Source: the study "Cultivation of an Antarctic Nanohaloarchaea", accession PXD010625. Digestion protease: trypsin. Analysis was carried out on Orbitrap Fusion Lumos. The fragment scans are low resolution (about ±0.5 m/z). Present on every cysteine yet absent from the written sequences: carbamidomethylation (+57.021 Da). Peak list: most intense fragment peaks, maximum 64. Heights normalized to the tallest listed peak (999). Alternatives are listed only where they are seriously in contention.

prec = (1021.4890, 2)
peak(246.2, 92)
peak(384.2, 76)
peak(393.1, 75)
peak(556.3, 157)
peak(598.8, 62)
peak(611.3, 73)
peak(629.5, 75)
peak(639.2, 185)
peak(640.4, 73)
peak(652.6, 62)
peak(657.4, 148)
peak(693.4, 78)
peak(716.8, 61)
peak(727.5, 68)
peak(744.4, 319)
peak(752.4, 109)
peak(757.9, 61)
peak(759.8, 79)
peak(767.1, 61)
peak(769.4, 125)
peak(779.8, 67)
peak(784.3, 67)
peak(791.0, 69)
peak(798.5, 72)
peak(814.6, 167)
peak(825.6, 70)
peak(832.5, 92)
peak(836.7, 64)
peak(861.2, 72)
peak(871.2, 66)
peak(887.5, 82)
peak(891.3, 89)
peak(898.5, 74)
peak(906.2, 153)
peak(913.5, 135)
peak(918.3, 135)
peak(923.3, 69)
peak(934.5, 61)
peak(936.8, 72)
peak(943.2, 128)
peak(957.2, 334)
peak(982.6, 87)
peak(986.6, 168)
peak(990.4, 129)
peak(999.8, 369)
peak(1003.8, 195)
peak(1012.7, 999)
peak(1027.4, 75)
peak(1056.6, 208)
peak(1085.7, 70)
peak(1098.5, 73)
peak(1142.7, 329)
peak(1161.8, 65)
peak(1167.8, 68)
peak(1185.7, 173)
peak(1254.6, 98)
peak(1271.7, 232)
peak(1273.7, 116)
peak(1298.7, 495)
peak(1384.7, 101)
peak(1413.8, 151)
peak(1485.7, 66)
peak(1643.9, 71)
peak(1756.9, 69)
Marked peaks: 769.4 y6, 898.5 y7, 1056.6 y9, 1185.7 y10, 1298.7 y11, 1413.8 y12, 1643.9 y14, 1756.9 y15, 957.2 y16++, 629.5 b5, 744.4 b6, 986.6 b8, 1273.7 b11, 934.5 b16++, 752.4 y6-NH3, 611.3 b5-H2O, 727.5 b6-NH3, 1012.7 prec-H2O++
Peptide: ERLTEDIESAETTTQYR, probability 0.99
Mods: none
Monoisotopic mass: 2040.9600 Da
Precursor mass error: +1.7 ppm
Matched intensity: 43%
Neutral mass: 2040.963 Da
Residues whose order the peaks leave open: T4-E5, S9-A10, T12-Y16